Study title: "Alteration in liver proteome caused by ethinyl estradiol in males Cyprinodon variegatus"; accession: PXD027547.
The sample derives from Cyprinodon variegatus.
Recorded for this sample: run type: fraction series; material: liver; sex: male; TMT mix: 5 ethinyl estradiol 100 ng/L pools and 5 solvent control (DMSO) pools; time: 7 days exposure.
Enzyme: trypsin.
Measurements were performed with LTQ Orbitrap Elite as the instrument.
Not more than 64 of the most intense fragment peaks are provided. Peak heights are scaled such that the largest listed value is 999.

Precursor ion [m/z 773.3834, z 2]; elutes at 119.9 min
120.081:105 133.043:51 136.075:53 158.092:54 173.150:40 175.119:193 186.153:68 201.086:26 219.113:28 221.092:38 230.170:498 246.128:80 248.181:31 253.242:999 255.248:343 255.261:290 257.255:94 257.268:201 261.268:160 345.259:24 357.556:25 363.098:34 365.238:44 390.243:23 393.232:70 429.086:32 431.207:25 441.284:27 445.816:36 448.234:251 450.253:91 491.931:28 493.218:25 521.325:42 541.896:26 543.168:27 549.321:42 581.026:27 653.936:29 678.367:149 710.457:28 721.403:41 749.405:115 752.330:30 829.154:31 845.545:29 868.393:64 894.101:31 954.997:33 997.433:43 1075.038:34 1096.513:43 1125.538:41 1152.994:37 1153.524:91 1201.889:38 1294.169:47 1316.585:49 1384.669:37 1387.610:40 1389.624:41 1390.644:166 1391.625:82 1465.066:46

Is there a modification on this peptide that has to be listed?
Yes. To be listed: a TMT 6/10/11-plex tag on the N-terminus and carbamidomethylation on C9.

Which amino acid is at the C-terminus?
Arginine, i.e. R.

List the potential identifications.
[TMT6plex]-YGVEAFSDC[Carbamidomethyl]LR, probability 99%

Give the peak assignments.
175.119,y1
448.234,y3
868.393,y7
997.433,y8
1096.513,y9
1153.524,y10
393.232,b1
450.253,b2
549.321,b3
678.367,b4
749.405,b5
158.092,y1-NH3
431.207,y3-NH3
365.238,a1
521.325,a3
721.403,a5
363.098,int SDC[Carbamidomethyl]
120.081,imm. F
133.043,imm. C(cam)
136.075,imm. Y
230.170,tag ion

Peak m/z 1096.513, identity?
m/z 1096.513 is y9: the last 9 residues (VEAFSDCLR), charge 1+.

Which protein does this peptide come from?
3-hydroxybutyrate dehydrogenase, type 1 (A0A3Q2ECZ2), residues 232 to 242 (shared; other genes: 1).